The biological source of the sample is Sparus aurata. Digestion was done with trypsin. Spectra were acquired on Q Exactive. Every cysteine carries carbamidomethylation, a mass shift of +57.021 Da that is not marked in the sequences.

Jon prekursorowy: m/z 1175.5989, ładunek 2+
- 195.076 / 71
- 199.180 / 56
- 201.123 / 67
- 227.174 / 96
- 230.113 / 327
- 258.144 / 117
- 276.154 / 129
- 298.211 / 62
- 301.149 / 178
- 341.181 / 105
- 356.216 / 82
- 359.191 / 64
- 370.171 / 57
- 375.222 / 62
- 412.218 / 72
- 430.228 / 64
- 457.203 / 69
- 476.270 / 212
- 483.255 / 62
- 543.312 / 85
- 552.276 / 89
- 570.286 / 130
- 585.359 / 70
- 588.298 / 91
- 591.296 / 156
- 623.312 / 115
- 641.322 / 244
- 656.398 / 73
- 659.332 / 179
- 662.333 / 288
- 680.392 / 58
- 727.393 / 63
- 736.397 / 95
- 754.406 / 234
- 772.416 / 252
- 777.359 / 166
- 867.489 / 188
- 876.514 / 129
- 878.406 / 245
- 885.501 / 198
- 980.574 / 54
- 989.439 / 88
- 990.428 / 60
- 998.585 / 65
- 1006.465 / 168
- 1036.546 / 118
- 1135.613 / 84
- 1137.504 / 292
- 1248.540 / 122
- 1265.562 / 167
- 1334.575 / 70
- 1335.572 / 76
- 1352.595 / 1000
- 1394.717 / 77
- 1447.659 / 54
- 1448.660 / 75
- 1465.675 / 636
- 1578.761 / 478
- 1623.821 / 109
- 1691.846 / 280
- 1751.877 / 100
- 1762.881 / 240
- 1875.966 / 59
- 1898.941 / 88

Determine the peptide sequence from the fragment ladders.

At charge 2+, a precursor m/z of 1175.5989 gives a neutral mass of 2349.183 Da.

Start at 19.018 (water plus a proton) and follow the y series from the C-terminus:
y2 276.154: +257.136 = a gap, perhaps A + W, or E + K, or R + T
y3 375.222: +99.068 = V
y4 476.270: +101.048 = T
y5 591.296: +115.026 = D
y6 662.333: +71.037 = A
y7 777.359: +115.026 = D
y8 878.406: +101.047 = T
y9 1006.465: +128.059 = Q
y10 1137.504: +131.039 = M
y11 1265.562: +128.058 = Q
y12 1352.595: +87.033 = S
y13 1465.675: +113.080 = L/I
y14 1578.761: +113.086 = L/I
y15 1691.846: +113.085 = L/I
y16 1762.881: +71.035 = A
y17 1875.966: +113.085 = L/I
Spacing between the final y ion and MH+: 474.22 = a gap, left open

In the b series, reading runs from the N-terminus and begins at a proton (1.007):
b2 230.113: +229.106 = a gap, perhaps Q + T
b3 301.149: +71.036 = A
b 588.298: +287.149 = a gap, perhaps M + R
b 659.332: +71.034 = A
b 772.416: +113.084 = L/I
b 885.501: +113.085 = L/I
b 998.585: +113.084 = L/I

b 301.149 plus y 1875.966 differs from the neutral mass plus two protons by 174.08 = a mass that would fit S + S

What the steps support is <gap 229.106>A<gap 174.08>LALLLSQMQTDADTV<gap 257.136>; they leave the rest open. Leu and Ile weigh the same, so both are written L.

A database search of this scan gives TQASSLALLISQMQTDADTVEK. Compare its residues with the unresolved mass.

229.106: TQ, 229.106 by calculation
174.08: SS, 174.064 by calculation
257.136: EK, 257.138 by calculation
Peptide mass: 2349.173 Da (calculated).

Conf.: 99%
Peaks accounted for: 199.18 [int LL-CO]; 201.12 [int SL]; 227.17 [int LL]; 230.11 [b(2)]; 258.14 [y(2)-H2O]; 276.15 [y(2)]; 298.21 [int LAL]; 301.15 [b(3)]; 359.19 [int ASSL]; 370.17 [b(4)-H2O]; 375.22 [y(3)]; 457.20 [b(5)-H2O]; 476.27 [y(4)]; 570.29 [b(6)-H2O]; 588.30 [b(6)]; 591.30 [y(5)]; 641.32 [b(7)-H2O]; 659.33 [b(7)]; 662.33 [y(6)]; 754.41 [b(8)-H2O]; 772.42 [b(8)]; 777.36 [y(7)]; 867.49 [b(9)-H2O]; 878.41 [y(8)]; 885.50 [b(9)]; 980.57 [b(10)-H2O]; 989.44 [y(9)-NH3]; 998.59 [b(10)]; 1006.47 [y(9)]; 1137.50 [y(10)]; 1248.54 [y(11)-NH3]; 1265.56 [y(11)]; 1334.58 [y(12)-H2O]; 1335.57 [y(12)-NH3]; 1352.60 [y(12)]; 1447.66 [y(13)-H2O]; 1448.66 [y(13)-NH3]; 1465.68 [y(13)]; 1578.76 [y(14)]; 1691.85 [y(15)]; 1762.88 [y(16)]; 1875.97 [y(17)]